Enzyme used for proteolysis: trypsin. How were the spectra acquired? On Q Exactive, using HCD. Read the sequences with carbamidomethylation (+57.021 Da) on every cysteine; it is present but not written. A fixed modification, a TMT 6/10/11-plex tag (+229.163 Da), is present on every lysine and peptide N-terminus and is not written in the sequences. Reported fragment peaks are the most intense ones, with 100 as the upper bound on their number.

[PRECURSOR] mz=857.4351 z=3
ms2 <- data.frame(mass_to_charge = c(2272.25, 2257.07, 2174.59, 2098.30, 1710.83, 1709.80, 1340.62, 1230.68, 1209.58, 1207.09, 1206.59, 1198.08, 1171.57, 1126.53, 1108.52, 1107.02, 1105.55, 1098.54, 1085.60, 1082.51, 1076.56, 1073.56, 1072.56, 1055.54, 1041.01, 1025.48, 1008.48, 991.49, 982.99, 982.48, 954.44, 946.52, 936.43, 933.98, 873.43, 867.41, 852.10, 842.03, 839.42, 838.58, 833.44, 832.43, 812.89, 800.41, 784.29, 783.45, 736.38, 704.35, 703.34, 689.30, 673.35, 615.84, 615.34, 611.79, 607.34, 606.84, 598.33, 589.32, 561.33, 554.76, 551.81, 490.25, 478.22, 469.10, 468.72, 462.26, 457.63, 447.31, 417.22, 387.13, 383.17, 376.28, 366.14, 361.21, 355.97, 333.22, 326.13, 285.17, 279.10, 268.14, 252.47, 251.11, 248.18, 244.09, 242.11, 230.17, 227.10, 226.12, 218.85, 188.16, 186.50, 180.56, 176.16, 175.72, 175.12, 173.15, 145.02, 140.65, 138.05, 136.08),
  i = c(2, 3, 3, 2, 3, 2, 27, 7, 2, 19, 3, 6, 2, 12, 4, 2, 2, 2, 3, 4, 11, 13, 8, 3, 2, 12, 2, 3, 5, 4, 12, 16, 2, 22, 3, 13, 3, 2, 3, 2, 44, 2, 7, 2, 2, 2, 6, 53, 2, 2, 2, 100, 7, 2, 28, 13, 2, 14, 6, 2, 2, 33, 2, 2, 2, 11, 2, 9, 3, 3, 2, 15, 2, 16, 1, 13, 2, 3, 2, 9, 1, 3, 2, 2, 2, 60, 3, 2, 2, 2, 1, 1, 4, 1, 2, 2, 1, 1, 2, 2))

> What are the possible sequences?
MEVDYSATVDQRLPECAK
Assignment confidence: secure

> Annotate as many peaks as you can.
y1 376.28, y2 447.31, y3 607.34, y4 736.38, y5 833.44, y5^2 417.22, y6 946.52, y7^2 551.81, y8 1230.68, y8^2 615.84, y9^2 673.35, y14^2 933.98, y15^2 991.49, y17^2 1105.55, b1 361.21, b2 490.25, b3 589.32, b4 704.35, b5 867.41, b6 954.44, b7 1025.48, b8 1126.53, b10 1340.62, b12^2 812.89, b15^2 982.48, y7-17 1085.60, y8-18^2 606.84, y15-17^2 982.99, b6-18 936.43, b8-18 1108.52, a1 333.22, a2 462.26, a3 561.33, a5 839.42, a8 1098.54, int(PE) 227.10, int(DQ) 244.09, int(DY) 279.10, int(QR) 285.17, int(PEC) 387.13, Imm-Y 136.08, whole tag 230.17

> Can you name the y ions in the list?
y1, y2, y3, y4, y5, y6, y7, y8, y9, y14, y15 and y17.